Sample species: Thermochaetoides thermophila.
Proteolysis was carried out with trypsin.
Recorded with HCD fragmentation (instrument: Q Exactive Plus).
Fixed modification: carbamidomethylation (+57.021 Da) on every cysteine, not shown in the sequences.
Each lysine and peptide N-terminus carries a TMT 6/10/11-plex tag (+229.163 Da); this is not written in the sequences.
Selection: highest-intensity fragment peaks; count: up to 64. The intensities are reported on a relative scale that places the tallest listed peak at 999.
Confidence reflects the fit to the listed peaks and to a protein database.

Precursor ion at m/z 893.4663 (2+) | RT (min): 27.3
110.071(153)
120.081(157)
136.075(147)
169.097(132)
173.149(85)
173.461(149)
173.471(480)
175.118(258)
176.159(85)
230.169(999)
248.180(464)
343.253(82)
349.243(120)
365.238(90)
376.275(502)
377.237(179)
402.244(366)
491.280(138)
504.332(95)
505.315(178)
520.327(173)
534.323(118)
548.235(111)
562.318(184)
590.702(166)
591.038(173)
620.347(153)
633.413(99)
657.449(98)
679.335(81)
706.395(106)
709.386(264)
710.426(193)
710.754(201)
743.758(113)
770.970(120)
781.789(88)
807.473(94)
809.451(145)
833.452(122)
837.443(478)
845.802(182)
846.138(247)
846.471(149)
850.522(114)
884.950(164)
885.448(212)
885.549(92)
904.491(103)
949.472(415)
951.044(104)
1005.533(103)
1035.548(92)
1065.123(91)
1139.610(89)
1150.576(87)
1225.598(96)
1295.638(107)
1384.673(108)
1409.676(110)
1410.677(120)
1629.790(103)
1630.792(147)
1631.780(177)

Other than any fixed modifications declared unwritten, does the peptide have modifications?
No, nothing to report.

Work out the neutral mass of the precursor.
The calculation (m/z − 1.00728) × 2 returns 1784.918 Da.

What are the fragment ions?
mz,ion
175.118,y1 +R
402.244,y3 +LN
949.472,y8
1295.638,y11 +AFQ
1409.676,y12 +N
377.237,b1 +F
491.280,b2 +N
562.318,b3 +A
709.386,b4 +F
837.443,b5 +Q
1005.533,b7 +PA
1384.673,b10 +TYD
349.243,a1
534.323,a3
809.451,a5
884.950,precursor-NH3 2+
548.235,PATYD internal
120.081,imm(F)
136.075,imm(Y)
230.169,whole tag
885.448,precursor-NH3 2+ iso1
1410.677,y12 iso1

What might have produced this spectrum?
FNAFQPATYDLNR (confidence 90%)

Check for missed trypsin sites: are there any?
Zero.

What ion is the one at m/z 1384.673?
The signal at m/z 1384.673 corresponds to b10, namely the first 10 residues (FNAFQPATYD), charge 1+.

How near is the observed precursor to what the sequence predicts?
The expected m/z is 893.4597, making the error +7.4 ppm.

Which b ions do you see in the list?
b1, b2, b3, b4, b5, b7 and b10.